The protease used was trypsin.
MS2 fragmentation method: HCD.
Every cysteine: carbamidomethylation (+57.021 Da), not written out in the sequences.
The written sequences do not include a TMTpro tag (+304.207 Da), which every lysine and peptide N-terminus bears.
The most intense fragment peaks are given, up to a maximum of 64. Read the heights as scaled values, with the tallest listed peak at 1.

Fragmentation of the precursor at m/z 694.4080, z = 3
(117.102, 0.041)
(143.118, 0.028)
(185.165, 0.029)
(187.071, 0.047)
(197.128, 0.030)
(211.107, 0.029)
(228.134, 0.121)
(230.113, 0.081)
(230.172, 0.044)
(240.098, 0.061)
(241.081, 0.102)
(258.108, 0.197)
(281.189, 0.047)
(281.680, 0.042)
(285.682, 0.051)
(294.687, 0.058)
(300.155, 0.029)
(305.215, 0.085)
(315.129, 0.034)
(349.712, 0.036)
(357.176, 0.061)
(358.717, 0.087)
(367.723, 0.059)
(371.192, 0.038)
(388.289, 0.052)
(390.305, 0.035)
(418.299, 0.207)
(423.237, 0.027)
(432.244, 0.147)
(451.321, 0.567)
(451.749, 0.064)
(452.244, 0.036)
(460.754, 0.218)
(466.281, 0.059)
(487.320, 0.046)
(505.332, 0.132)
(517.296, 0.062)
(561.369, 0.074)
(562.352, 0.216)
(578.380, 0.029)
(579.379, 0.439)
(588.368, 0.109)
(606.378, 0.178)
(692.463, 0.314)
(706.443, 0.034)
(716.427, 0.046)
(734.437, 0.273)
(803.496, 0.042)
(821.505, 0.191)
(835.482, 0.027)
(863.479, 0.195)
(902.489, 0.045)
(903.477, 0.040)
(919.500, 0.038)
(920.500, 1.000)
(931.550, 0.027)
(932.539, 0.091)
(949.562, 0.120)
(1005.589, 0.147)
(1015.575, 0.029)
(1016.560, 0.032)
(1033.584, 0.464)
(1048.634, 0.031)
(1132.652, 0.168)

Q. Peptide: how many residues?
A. 13 residues.

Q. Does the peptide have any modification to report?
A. No, none.

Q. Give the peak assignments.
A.
451.321 y1
579.379 y2
692.463 y3
821.505 y4
949.562 y5
1048.634 y6
418.299 b1
505.332 b2
606.378 b3
734.437 b4
863.479 b5
920.500 b6
1033.584 b7
1132.652 b8
561.369 y2-H2O
562.352 y2-NH3
281.680 y2-NH3^2
803.496 y4-H2O
931.550 y5-H2O
932.539 y5-NH3
466.281 y5-H2O^2
487.320 b2-H2O
588.368 b3-H2O
716.427 b4-H2O
902.489 b6-H2O
903.477 b6-NH3
1015.575 b7-H2O
1016.560 b7-NH3
390.305 a1
578.380 a3
706.443 a4
835.482 a5
1005.589 a7
187.071 internal EG
228.134 internal VQ
230.113 internal TQ
240.098 internal QE-H2O
258.108 internal QE
300.155 internal EGL
315.129 internal QEG
357.176 internal VQE
371.192 internal QEL
305.215 cleaved tag

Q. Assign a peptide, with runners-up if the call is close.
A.
- LSTQEGLVQELQK (prob. 0.99)

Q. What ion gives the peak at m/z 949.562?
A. m/z 949.562 is identified as y5, representing the last 5 residues (QELQK), charge 1+.

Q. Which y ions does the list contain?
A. y1, y2, y3, y4, y5 and y6.

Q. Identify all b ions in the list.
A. b1, b2, b3, b4, b5, b6, b7 and b8.

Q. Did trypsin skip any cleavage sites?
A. No.